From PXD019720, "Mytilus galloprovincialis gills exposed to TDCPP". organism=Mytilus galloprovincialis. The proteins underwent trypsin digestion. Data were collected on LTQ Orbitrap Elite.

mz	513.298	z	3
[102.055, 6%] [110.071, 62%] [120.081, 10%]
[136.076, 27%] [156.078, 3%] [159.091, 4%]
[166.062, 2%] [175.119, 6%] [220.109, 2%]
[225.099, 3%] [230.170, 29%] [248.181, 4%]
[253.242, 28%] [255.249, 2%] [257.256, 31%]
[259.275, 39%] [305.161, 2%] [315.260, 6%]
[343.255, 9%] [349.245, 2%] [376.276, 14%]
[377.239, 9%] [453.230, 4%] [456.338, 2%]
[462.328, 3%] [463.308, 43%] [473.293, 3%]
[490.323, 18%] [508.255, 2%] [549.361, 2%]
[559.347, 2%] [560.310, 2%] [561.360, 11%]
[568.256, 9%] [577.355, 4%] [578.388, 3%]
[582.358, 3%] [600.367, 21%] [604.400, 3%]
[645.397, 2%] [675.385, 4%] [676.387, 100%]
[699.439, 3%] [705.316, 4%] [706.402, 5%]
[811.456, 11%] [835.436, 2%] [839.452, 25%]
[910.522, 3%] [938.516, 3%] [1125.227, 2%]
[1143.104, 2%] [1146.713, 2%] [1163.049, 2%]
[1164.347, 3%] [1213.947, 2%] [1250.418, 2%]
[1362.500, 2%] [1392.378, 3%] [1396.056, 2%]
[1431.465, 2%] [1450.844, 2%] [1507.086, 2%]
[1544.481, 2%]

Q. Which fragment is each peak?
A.
- y1 +K(tmt), 376.276
- y2 +S, 463.308
- y3 +H, 600.367
- y4 +V, 699.439
- b1 +(tmt)-F, 377.239
- b2 +L, 490.323
- b3 +A, 561.360
- b4 +D, 676.387
- b5 +Y, 839.452
- b6 +V, 938.516
- y3-18, 582.358
- a1, 349.245
- a2, 462.328
- a5, 811.456
- a6, 910.522
- int HS, 225.099
- imm H, 110.071
- imm F, 120.081
- imm Y, 136.076
- whole tag, 230.170

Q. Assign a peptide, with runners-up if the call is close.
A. (tmt)-FLADYVHSK(tmt)
Estimated probability: 0.99

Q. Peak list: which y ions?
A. y1, y2, y3 and y4.